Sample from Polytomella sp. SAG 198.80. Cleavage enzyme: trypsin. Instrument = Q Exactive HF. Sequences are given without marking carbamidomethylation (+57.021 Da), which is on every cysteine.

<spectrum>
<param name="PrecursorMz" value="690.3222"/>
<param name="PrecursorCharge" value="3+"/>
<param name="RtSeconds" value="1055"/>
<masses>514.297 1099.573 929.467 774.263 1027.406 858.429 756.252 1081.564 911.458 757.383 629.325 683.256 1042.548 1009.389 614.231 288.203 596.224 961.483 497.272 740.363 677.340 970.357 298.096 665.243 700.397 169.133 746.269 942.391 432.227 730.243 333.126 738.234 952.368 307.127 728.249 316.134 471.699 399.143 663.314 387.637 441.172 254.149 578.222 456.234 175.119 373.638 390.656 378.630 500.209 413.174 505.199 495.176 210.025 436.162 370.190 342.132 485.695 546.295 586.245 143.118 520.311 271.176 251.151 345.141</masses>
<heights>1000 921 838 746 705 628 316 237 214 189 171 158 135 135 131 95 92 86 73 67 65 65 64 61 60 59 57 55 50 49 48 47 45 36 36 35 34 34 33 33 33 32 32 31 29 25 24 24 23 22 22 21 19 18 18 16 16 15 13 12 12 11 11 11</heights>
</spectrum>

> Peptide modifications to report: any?
No modification to report.

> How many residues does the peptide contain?
Length: 18 residues.

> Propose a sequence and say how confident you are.
CHTNTCPVGIATQDPELR (prob. 99%)

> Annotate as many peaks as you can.
y(1) +R 175.12
y(2) +L 288.20
y(4) +PE 514.30
y(5) +D 629.33
y(6) +Q 757.38
y(7) +T 858.43
y(8) +A 929.47
y(9) +I 1042.55
y(10) +G 1099.57
b(2) +CH 298.10
b(3) +T 399.14
b(5) +NT 614.23
b(6) +C 774.26
b(6)²⁺ 387.64
b(7)²⁺ +P 436.16
b(8)²⁺ +V 485.70
b(9) +G 1027.41
y(2)-NH3 271.18
y(4)-NH3 497.27
y(6)-H2O²⁺ 370.19
y(8)-H2O 911.46
y(8)-H2O²⁺ 456.23
y(10)-H2O 1081.56
b(4)-H2O 495.18
b(5)-H2O 596.22
b(6)-H2O 756.25
b(6)-H2O²⁺ 378.63
b(8)-H2O 952.37
b(9)-H2O 1009.39
b(9)-H2O²⁺ 505.20
a(6) 746.27
internal PVG 254.15
internal TQD 345.14

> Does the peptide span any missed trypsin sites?
Count: 0.